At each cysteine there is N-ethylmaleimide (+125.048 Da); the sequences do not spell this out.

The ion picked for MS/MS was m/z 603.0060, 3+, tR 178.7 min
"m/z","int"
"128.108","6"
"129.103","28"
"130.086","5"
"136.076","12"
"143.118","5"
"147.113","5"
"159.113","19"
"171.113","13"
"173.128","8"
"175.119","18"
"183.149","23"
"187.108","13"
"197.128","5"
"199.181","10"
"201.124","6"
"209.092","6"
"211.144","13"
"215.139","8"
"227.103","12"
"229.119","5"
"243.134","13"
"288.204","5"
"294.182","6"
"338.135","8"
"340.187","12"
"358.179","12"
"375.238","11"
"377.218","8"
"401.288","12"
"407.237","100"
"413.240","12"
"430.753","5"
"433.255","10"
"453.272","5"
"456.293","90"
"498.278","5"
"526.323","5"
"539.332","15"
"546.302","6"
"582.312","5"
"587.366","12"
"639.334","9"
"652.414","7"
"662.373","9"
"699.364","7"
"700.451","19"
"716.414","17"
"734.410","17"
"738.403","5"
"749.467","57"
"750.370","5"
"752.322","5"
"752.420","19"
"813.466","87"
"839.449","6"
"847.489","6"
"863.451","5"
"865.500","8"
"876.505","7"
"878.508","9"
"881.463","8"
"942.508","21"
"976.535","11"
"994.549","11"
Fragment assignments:
a1 128.108
y1 175.119
internal-PL-CO 183.149
internal-EP-H2O 209.092
internal-PL 211.144
internal-EL-CO 215.139
internal-EP 227.103
internal-EL 243.134
y2 288.204
internal-PEL 340.187
internal-PLM[Oxidation] 358.179
y7-CH4SO 2+ 375.238
y7 2+ 407.237
b3 413.240
b7 2+ 433.255
internal-PELL 453.272
y4 456.293
y5-CH4SO 539.332
b9 2+ 546.302
internal-PELLE 582.312
b5 639.334
y6-CH4SO 652.414
y6 716.414
b6-H2O 734.410
y7-CH4SO 749.467
b6 752.420
y7 813.466
b7-H2O 847.489
b7 865.500
y8-CH4SO 878.508
y8 942.508
b8-H2O 976.535
b8 994.549
ID: [Acetyl]-LKEPELLEPLM[Oxidation]PAIR
Reliability: strong, 85%
Monoisotopic mass: 1805.9961 Da; Error: +0.0 ppm; Intensity explained: 71%; Backbone bonds with an ion: 9 of 14; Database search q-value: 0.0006; Protein: Coatomer subunit beta (betaCOP, P45437); Protein's organism: Drosophila melanogaster; Residues whose order the peaks leave open: L1-E3, P4-E5, L10-M11, P12-A13

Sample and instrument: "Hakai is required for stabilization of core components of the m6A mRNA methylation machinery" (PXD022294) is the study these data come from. The sample is from Drosophila melanogaster. The sample: strain: S2R+; material: cells; genotype: control knockdown (lacZ dsRNA). Digestion was done with trypsin. Acquisition details: instrument Q Exactive Plus, fragmentation HCD.